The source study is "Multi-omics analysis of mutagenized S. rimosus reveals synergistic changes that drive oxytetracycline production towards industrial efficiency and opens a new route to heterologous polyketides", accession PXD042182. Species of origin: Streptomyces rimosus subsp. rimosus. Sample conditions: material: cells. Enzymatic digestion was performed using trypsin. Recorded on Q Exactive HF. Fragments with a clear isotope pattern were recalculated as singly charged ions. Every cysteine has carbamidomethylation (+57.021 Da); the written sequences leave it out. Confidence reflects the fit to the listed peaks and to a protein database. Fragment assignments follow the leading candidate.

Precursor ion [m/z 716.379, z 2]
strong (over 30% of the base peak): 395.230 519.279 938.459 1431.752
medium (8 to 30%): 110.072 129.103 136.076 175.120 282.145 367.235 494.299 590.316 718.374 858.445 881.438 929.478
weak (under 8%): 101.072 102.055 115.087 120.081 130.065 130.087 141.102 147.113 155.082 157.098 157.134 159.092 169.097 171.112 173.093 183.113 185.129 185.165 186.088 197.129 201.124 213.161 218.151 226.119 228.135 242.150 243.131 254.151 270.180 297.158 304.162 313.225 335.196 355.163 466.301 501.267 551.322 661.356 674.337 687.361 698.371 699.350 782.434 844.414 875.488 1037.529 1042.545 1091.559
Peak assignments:
- 101.072: imm. Q
- 129.103: y1-H2O
- 130.087: y1-NH3
- 136.076: imm. Y
- 141.102: int AP-CO
- 147.113: y1
- 155.082: a2
- 157.098: int VG
- 169.097: int AP
- 171.112: int AV
- 185.165: int VL-CO
- 213.161: int VL
- 254.151: a3
- 270.180: int LVG
- 282.145: b3
- 297.158: int GAAP
- 335.196: y3
- 367.235: a4
- 395.230: b4
- 466.301: a5
- 494.299: b5
- 501.267: y5-H2O
- 519.279: y5
- 551.322: b6
- 590.316: y6
- 661.356: y7
- 718.374: y8
- 881.438: y9
- 938.459: y10
- 1037.529: y11
- 1431.752: p
Interpretation: [Gln->pyro-Glu]-QAVLVGYGAAPSSTK - very strong
Modified residues: cyclisation to pyroglutamate on the N-terminus
Molecular formula: C64H102N16O21
Monoisotopic mass: 1430.7405 Da
Share of listed intensity explained: 74%
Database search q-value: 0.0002
Precursor neutral mass: 1430.743 Da
Order taken from the database: Q1-V3, P11-S12, S13-T14